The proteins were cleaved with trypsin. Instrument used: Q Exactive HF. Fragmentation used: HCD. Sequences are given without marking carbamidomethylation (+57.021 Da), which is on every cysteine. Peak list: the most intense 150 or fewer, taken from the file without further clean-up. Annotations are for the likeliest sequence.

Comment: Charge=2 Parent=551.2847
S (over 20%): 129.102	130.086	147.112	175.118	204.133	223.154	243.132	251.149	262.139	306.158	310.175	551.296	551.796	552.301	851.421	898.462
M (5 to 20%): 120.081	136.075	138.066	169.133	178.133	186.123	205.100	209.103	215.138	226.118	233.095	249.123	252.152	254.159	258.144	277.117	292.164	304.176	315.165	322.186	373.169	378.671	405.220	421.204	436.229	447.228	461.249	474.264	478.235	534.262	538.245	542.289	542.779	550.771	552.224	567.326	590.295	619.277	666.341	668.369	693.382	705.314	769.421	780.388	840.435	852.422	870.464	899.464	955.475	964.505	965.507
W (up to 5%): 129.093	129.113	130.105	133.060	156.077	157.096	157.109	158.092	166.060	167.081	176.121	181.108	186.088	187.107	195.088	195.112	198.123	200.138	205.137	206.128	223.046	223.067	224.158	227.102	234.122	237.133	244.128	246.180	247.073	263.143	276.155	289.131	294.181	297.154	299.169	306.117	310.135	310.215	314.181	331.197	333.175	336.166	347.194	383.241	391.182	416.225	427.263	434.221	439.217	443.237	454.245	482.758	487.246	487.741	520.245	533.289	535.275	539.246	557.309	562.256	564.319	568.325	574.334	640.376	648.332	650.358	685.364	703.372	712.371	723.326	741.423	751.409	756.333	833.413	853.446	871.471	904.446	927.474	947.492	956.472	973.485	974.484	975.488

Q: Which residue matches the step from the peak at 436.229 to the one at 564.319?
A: The residue mass of lysine (K) is 128.095, which matches the gap of 128.090.

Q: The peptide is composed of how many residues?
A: It contains 9 residues.

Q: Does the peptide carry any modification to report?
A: No modification to report.

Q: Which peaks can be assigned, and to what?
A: y1-H2O = 129.102 | a2 = 223.154 | b2 = 251.149 | y1 = 147.112 | y1-NH3 = 130.086 | y7 = 851.421 | y2 = 262.139 | y8 = 964.505 | immonium F = 120.081 | y7 isotope = 852.422 | y4 = 538.245 | b3-H2O = 304.176 | y3-H2O = 373.169 | internal-ANKF = 461.249 | b4 = 436.229 | y8 isotope = 965.507 | y5 = 666.341 | prec-NH3++ = 542.779 | b2 isotope = 252.152 | b3 = 322.186 | y6 = 780.388 | b8++ = 478.235 | b7 = 840.435 | b6-H2O = 693.382 | y3 = 391.182 | internal-ANK = 314.181 | b5 = 564.319 | y1-H2O isotope = 130.105 | y2-H2O = 244.128 | a2 isotope = 224.158 | y7-H2O = 833.413 | internal-LANK = 427.263 | y4-H2O = 520.245 | y5-H2O = 648.332 | b6-H2O++ = 347.194 | y2 isotope = 263.143 | internal-LAN = 299.169 | y4 isotope = 539.246 | y8-NH3 = 947.492 | y8++ = 482.758

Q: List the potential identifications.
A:
1. HLANKFEDK | 0.99

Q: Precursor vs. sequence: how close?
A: Calc. m/z 551.2880, error -6.0 ppm.

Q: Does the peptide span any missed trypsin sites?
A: Count: 1. Location: after K5.

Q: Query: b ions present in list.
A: b2, b3, b4, b5, b7 and b8.